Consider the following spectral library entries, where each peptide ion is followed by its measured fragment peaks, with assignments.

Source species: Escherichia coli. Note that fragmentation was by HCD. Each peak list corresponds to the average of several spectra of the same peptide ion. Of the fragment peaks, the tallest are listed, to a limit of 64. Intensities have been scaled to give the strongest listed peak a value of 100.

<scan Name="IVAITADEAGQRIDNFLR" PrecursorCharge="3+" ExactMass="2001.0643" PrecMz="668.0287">
<MZ>143.118 147.113 155.118 157.134 158.093 171.113 173.093 175.120 183.113 183.150 185.129 185.165 187.145 197.129 201.124 211.145 212.104 213.160 215.140 226.120 228.135 229.156 243.134 244.131 268.166 271.177 284.198 288.120 341.221 359.030 367.235 369.288 549.317 559.809 595.327 650.843 651.342 659.849 664.344 717.362 752.881 777.426 781.393 794.898 803.405 859.947 886.458 895.466 945.001 1057.493 1101.580 1170.585 1172.615 1241.615 1615.810</MZ>
<rel>2 3 2 12 2 4 2 17 3 7 6 68 4 4 5 7 5 49 10 3 6 18 3 4 3 2 30 2 2 3 2 3 25 2 10 2 2 25 3 9 16 2 3 3 56 24 5 100 10 4 4 2 3 9 2</rel>
<ion>"int VA-CO" "" "" "int AI-CO" "y1-NH3" "int VA" "int TA" "y1" "" "" "int AI" "a2" "int IT-CO" "int IT-H2O" "" "" "" "b2" "int IT" "" "" "" "" "" "" "y2-NH3" "b3" "int TAD" "" "" "" "" "y4" "y9^2" "y10^2" "y11-H2O^2" "y11-NH3^2" "y11^2" "y5" "y12^2" "y13^2" "y6" "" "y14-NH3^2" "y14^2" "y15^2" "y16-H2O^2" "y16^2" "y17^2" "" "y9-NH3" "" "y10-NH3" "" ""</ion>
</scan>
Confidence in the match: almost certain, 99%

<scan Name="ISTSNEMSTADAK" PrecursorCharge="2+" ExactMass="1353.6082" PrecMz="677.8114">
<MZ>102.056 110.072 116.071 129.102 130.086 136.076 143.082 147.113 155.118 161.092 171.077 173.129 175.119 183.113 188.103 198.088 201.124 202.083 216.099 218.150 226.082 239.139 244.093 247.108 258.109 265.119 266.151 267.110 272.173 275.103 284.162 318.146 331.126 333.178 389.147 400.230 404.218 472.185 487.260 490.194 505.262 508.206 519.205 568.747 569.250 570.302 592.294 614.337 634.301 685.330 723.339 749.326 784.391 834.367 848.388 852.370 949.428 966.423 999.481 1001.482 1036.415 1053.456 1154.500 1241.526</MZ>
<rel>16 37 13 76 31 38 24 54 25 34 41 84 25 43 11 13 65 19 13 72 12 15 14 86 10 32 15 13 10 17 43 12 25 30 12 18 32 22 10 11 46 10 12 10 16 25 98 10 18 37 100 41 10 18 26 46 16 33 20 12 10 44 42 27</rel>
<ion>"Imm-E" "" "" "y1-H2O" "y1-NH3" "" "" "y1" "" "" "" "a2" "" "b2-H2O" "" "" "b2" "int SN" "int NE-CO" "y2" "int NE-H2O" "" "int NE" "" "int ADA" "" "" "" "" "" "b3-H2O" "" "int SNE" "y3" "" "" "y4" "" "" "" "y5" "" "" "y11-H2O^2" "" "" "y6" "" "" "" "y7" "" "" "y8-H2O" "" "y8" "" "y9" "" "" "" "y10" "y11" "y12"</ion>
</scan>
Confidence in the match: almost certain, 99%